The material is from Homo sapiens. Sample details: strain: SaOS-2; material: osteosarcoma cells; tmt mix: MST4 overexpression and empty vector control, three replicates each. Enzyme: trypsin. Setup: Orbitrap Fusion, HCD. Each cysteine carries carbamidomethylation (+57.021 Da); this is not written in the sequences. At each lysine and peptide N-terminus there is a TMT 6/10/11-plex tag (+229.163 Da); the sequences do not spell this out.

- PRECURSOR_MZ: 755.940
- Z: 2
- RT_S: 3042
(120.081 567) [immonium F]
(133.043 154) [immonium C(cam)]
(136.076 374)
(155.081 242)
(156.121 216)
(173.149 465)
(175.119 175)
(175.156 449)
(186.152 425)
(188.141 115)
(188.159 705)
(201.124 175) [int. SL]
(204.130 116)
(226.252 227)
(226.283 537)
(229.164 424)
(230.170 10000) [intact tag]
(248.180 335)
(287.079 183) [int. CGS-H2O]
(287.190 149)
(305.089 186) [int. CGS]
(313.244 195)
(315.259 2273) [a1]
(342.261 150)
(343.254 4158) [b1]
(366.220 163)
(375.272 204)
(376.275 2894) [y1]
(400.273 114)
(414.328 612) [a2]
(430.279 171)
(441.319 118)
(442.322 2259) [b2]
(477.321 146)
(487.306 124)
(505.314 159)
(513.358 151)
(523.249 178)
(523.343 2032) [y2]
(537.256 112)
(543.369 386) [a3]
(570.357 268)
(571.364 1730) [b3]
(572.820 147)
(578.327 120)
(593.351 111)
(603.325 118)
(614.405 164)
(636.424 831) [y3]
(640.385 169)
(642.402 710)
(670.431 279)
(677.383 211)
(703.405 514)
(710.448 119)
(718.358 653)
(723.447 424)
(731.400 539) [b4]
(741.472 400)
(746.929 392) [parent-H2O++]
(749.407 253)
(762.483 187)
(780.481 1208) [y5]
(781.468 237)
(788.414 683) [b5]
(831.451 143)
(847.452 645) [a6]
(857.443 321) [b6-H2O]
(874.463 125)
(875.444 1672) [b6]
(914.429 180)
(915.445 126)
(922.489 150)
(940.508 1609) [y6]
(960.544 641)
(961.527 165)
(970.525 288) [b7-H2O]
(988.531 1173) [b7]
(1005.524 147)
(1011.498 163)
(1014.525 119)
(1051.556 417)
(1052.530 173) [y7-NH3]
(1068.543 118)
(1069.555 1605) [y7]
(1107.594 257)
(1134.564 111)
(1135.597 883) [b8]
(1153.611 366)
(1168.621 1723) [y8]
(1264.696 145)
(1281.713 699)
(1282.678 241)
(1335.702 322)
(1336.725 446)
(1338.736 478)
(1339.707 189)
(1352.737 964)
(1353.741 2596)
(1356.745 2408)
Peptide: LVECGSLFK - 0.99
Molecular formula: C63[13C]8H117N13[15N]2O18S; Theoretical neutral mass: 1509.8631 Da; Matched intensity: 64%; Bond coverage: 8 of 8; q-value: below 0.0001; Stretches of unproven order: none